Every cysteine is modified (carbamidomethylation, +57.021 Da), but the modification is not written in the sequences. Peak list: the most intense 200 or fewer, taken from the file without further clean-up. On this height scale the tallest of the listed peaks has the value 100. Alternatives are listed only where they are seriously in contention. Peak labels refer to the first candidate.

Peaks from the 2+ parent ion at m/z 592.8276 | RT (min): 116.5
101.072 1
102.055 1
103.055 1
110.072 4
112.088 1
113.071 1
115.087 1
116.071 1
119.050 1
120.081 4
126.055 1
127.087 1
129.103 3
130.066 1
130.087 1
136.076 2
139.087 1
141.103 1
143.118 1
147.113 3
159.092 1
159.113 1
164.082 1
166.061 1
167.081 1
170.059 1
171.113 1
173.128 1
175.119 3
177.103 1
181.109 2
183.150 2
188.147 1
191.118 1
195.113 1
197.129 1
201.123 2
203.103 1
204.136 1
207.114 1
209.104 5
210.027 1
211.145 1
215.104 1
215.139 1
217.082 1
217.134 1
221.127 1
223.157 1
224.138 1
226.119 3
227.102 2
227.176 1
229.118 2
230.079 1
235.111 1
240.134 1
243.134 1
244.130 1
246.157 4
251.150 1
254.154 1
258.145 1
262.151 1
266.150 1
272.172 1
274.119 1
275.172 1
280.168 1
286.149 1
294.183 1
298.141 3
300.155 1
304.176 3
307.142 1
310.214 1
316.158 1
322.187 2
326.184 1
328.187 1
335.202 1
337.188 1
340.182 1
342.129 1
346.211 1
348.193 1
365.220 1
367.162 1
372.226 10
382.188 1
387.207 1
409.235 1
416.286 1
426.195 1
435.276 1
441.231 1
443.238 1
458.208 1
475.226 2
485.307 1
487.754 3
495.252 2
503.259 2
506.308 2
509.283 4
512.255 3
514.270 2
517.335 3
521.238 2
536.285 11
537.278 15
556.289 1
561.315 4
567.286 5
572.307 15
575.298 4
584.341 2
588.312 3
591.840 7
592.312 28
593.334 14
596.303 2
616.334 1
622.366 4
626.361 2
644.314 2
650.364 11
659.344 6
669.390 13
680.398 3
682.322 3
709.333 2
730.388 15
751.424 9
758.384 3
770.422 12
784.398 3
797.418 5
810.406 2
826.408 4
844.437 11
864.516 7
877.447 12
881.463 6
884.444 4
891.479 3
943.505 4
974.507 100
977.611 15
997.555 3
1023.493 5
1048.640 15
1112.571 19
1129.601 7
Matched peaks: y1 +R (175.12); y2 +A (246.16); y4 +ND (475.23); y5 +L (588.31); y6 +A (659.34); y7 +A (730.39); y8 +F (877.45); y9 +P (974.51); y9²⁺ (487.75); y10²⁺ +P (536.29); b2 +LP (211.15); y5-NH3²⁺ (286.15); a2 (183.15); R-NH3 immonium (112.09); F immonium (120.08)
Top hit: LPPFAALNDAR, secure, 99%
Calculated monoisotopic mass: 1183.6350 Da | Error: +4.8 ppm | Bonds covered: 9 of 10 | Measured neutral mass: 1183.641 Da

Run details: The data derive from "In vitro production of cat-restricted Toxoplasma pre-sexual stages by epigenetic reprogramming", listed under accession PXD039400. The study covers Homo sapiens and Toxoplasma gondii RH. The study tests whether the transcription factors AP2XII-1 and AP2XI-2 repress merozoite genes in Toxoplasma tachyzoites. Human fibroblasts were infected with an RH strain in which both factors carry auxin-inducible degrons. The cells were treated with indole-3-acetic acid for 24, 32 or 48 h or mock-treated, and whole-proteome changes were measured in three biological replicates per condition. Experimental condition: strain: RH AP2XII-1 mAID / AP2XI-2 mAID; material: infected human foreskin fibroblast cells; genotype: AP2XII-1 and AP2XI-2 conditional double knockdown (auxin-inducible degron); treatment: indole-3-acetic acid (AP2 depletion); time: 48 h; medium: DMEM with 10% fetal bovine serum. Digestion of the proteins employed trypsin. Instrument | Q Exactive HF.